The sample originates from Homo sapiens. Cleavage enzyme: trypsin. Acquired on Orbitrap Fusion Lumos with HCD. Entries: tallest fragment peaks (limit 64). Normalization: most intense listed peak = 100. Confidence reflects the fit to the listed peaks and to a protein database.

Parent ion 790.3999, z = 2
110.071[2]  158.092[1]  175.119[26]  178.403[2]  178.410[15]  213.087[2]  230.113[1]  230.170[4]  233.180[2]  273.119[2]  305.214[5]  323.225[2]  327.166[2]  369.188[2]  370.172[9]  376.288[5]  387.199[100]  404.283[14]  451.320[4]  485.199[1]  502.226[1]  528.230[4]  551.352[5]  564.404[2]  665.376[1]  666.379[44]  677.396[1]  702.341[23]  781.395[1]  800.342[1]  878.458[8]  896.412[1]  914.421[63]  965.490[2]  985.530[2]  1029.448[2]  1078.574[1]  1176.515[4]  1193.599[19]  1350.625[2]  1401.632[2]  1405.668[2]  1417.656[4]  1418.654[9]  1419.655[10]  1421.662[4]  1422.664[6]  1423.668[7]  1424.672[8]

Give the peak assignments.
175.119: y1, 387.199: y3, 502.226: y4, 702.341: y6, 914.421: y8, 1029.448: y9, 1176.515: y10, 404.283: b1, 551.352: b2, 666.379: b3, 878.458: b5, 965.490: b6, 1078.574: b7, 1193.599: b8, 1405.668: b10, 158.092: y1-NH3, 273.119: y2-NH3, 369.188: y3-H2O, 370.172: y3-NH3, 485.199: y4-NH3, 800.342: y7-NH3, 896.412: y8-H2O, 376.288: a1, 781.395: precursor-H2O++, 213.087: int(DP), 528.230: int(PDSLD), 305.214: cleaved tag

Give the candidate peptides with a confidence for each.
(tmtpro)-VFDPDSLDPDR (0.99)

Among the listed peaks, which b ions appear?
b1, b2, b3, b5, b6, b7, b8 and b10.